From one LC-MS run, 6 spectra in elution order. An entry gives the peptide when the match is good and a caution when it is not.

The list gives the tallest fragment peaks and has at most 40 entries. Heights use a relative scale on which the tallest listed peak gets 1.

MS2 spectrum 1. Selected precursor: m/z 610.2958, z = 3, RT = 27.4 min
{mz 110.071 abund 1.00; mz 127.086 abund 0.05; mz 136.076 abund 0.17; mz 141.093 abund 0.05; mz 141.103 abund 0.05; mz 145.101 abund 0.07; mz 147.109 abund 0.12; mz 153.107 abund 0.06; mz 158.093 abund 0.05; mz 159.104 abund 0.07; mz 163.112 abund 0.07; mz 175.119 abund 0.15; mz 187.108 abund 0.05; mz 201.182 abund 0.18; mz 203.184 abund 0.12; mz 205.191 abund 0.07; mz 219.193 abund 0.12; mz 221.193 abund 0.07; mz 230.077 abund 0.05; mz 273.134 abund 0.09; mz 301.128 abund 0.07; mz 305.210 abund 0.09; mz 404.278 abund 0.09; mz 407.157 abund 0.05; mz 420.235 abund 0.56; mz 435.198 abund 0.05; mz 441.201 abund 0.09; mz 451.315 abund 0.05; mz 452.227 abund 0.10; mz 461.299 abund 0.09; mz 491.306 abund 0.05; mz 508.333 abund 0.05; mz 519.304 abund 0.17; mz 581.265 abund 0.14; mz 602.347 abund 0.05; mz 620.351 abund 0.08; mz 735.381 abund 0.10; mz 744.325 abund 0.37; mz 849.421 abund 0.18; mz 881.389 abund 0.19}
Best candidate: [iTRAQ8plex]-DVTN[Deamidated]NVHYENYR
Estimated probability: 0.90
Runners-up: [iTRAQ8plex]-DVTNN[Deamidated]VHYENYR - 0.10
Modified residues: an iTRAQ 8-plex tag on the N-terminus and deamidation on N4
Precursor mass error: -2.1 ppm
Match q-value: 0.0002
Measured neutral mass: 1827.866 Da
Order not shown by the fragments: N10-Y11
Interpreted peaks, taking the likeliest candidate: H immonium = 110.07; b1 = 420.24; y5 = 744.33; y6 = 881.39; b5 = 849.42; b2 = 519.30; Y immonium = 136.08; y1 = 175.12; y4 = 581.27; y3 = 452.23; b4 = 735.38; whole tag = 305.21; y6^2 = 441.20; internal HY-CO = 273.13; b3 = 620.35; internal HY = 301.13; b3-H2O = 602.35; internal N[Deamidated]N = 230.08; y1-NH3 = 158.09; a2 = 491.31; internal YEN = 407.16; y3-NH3 = 435.20

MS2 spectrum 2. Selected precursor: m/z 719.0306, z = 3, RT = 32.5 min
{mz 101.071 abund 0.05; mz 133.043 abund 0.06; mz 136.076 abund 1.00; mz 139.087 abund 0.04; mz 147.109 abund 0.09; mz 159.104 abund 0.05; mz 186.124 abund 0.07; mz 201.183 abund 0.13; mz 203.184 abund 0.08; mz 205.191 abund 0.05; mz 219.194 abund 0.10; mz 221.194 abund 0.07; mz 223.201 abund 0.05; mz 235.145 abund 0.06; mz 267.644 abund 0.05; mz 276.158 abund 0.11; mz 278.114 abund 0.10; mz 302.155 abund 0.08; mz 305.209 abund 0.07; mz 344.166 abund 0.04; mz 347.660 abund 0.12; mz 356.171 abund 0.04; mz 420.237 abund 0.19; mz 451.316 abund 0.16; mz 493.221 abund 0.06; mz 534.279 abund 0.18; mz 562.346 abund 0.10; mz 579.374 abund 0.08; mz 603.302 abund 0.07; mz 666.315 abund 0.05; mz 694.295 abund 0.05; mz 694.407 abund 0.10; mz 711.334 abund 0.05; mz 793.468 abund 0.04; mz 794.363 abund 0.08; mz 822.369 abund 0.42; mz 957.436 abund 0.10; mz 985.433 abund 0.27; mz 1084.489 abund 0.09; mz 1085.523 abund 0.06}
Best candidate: [iTRAQ8plex]-DNC[Carbamidomethyl]QYVYNVDQK[iTRAQ8plex] selected as M+1
Estimated probability: 0.98
Modified residues: an iTRAQ 8-plex tag on the N-terminus, carbamidomethylation on C3 and an iTRAQ 8-plex tag on K12
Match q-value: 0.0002
Measured neutral mass: 2154.070 Da (M+1 peak)
Order not shown by the fragments: C3-Q4, Y7-N8
Interpreted peaks: Y immonium = 136.08; b4 = 822.37; b5 = 985.43; b1 = 420.24; b2 = 534.28; y1 = 451.32; y2-NH3 = 562.35; y3 = 694.41; internal YN = 278.11; a5 = 957.44; b6 = 1084.49; y2 = 579.37; whole tag = 305.21; C(cam) immonium = 133.04; Q immonium = 101.07; a3 = 666.32; y4 = 793.47

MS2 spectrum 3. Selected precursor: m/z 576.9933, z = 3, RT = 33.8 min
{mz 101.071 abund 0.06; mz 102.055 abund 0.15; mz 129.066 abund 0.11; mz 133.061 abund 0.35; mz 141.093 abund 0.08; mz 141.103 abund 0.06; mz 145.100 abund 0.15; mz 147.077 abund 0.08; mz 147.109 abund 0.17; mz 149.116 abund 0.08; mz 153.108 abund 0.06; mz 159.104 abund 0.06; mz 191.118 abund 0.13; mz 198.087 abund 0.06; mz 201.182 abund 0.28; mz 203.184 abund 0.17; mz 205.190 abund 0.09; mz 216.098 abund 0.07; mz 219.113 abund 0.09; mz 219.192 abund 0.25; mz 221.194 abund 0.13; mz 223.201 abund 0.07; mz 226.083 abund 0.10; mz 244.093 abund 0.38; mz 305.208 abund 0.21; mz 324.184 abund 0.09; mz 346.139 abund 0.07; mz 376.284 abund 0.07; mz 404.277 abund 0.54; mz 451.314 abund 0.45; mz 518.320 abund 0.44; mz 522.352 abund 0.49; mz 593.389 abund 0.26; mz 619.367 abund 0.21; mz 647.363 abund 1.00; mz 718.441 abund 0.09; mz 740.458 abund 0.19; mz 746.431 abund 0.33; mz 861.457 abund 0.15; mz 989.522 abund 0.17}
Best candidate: [iTRAQ8plex]-VNEVN[Deamidated]QFAAK[iTRAQ8plex]
Estimated probability: 0.99
Modified residues: an iTRAQ 8-plex tag on the N-terminus, deamidation on N5 and an iTRAQ 8-plex tag on K10
Precursor mass error: -5.0 ppm
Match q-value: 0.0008
Measured neutral mass: 1727.958 Da
Order not shown by the fragments: none
Interpreted peaks: b3 = 647.36; b1 = 404.28; y2 = 522.35; y1 = 451.31; b2 = 518.32; internal NE = 244.09; b4 = 746.43; y3 = 593.39; a3 = 619.37; whole tag = 305.21; y4 = 740.46; b6 = 989.52; E immonium = 102.06; b5 = 861.46; internal FA-CO = 191.12; internal NE-H2O = 226.08; internal FA = 219.11; a1 = 376.28; internal NE-CO = 216.10; Q immonium = 101.07

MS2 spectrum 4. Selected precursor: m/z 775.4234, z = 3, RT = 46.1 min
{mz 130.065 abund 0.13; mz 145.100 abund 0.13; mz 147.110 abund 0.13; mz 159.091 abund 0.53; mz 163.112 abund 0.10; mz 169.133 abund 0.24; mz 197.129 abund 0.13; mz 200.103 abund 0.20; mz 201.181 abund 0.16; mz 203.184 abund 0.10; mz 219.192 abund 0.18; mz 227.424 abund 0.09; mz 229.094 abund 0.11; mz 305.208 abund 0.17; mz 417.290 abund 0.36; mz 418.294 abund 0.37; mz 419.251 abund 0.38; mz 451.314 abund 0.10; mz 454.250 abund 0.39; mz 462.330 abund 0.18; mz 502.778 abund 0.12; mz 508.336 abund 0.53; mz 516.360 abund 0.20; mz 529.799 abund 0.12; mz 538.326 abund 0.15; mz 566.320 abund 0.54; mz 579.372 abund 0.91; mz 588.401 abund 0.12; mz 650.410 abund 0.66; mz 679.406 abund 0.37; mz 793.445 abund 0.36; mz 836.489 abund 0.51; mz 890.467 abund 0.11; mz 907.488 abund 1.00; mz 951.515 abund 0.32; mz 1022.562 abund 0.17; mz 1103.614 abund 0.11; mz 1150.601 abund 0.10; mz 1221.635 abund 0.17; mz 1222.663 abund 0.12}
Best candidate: no confident match
Measured neutral mass: 2323.248 Da

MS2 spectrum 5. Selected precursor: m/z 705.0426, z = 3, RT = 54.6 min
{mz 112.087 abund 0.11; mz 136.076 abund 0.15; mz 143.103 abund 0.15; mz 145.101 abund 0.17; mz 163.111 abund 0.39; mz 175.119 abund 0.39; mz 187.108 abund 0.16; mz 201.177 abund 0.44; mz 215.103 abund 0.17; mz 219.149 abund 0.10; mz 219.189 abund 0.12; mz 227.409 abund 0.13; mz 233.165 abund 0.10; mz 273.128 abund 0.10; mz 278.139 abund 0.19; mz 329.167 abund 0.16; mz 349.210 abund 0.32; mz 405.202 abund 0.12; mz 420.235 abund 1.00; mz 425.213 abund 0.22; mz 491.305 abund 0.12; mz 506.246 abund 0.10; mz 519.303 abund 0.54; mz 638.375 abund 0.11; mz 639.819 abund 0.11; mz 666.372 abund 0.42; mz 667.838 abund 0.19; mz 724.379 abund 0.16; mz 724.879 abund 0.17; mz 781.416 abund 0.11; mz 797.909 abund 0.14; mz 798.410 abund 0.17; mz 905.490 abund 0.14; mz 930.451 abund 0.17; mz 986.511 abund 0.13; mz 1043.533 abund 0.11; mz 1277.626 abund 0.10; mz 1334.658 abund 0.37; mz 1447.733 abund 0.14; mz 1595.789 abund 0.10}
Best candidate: [iTRAQ8plex]-DVFLGSFLYE[Carbamidomethyl]YSRR
Estimated probability: 0.35
Measured neutral mass: 2112.106 Da
Interpreted peaks: b1 = 420.24; b2 = 519.30; b3 = 666.37; y1 = 175.12; y10 = 1334.66; y10^2 = 667.84; y11^2 M+1 = 724.88; y12^2 M+1 = 798.41; y6 = 930.45; y11^2 = 724.38; Y immonium = 136.08; y11 = 1447.73; b6-H2O = 905.49; y12^2 = 797.91; a2 = 491.31; y7 = 1043.53; a3 = 638.38; R-NH3 immonium = 112.09; y9 = 1277.63

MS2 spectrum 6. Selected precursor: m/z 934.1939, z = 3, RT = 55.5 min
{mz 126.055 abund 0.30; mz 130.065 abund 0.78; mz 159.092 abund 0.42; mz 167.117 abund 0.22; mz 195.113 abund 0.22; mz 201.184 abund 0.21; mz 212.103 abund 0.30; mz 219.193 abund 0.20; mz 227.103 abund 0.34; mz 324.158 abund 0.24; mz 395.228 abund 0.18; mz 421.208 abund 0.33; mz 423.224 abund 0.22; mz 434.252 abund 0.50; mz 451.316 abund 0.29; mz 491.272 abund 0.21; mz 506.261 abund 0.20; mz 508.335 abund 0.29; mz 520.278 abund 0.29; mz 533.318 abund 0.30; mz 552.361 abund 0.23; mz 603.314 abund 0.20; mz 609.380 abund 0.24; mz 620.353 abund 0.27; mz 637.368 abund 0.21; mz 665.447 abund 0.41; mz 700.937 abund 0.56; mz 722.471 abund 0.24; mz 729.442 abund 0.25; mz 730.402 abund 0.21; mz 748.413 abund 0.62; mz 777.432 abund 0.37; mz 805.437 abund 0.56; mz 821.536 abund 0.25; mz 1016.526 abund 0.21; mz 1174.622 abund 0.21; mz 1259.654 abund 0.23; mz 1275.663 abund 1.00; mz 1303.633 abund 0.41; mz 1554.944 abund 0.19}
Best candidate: not identified
Measured neutral mass: 2799.560 Da

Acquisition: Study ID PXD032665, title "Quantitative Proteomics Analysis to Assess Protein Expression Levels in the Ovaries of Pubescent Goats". The biological source of the sample is Capra hircus. Experimental condition: strain: Anhui white goat; material: ovary; itraq mix: prepubertal and pubertal ovaries. The protease here was trypsin. Recorded on Q Exactive HF.